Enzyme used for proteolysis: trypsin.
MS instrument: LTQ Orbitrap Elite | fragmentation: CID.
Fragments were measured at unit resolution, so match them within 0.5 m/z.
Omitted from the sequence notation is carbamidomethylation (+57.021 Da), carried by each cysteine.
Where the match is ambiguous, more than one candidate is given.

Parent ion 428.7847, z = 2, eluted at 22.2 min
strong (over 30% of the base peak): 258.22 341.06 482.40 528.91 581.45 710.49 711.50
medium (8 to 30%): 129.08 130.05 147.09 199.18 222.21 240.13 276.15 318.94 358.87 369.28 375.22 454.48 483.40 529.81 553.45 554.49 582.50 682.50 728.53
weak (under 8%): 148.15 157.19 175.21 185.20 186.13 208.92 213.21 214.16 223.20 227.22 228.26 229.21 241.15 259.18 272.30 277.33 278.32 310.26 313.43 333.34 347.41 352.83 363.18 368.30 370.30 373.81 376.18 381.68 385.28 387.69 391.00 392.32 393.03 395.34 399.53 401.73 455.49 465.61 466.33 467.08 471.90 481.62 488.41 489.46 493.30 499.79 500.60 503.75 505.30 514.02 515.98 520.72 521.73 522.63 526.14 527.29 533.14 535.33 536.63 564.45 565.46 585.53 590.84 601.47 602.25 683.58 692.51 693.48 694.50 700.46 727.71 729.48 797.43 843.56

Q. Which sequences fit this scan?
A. RVLIVEK
ID confidence: very high

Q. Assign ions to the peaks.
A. 710.49 [b6] | 581.45 [b5] | 482.40 [b4] | 711.50 [b6 M+1] | 582.50 [b5 M+1] | 553.45 [a5] | 129.08 [a1 or y1-H2O] | 147.09 [y1] | 483.40 [b4 M+1] | 276.15 [y2] | 682.50 [y6-H2O or a6] | 375.22 [y3] | 369.28 [b3] | 693.48 [b6-NH3] | 376.18 [y3 M+1] | 564.45 [b5-NH3] | 488.41 [y4] | 370.30 [b3 M+1] | 694.50 [b6-NH3 M+1] | 601.47 [y5] | 700.46 [y6] | 692.51 [b6-H2O] | 565.46 [b5-NH3 M+1]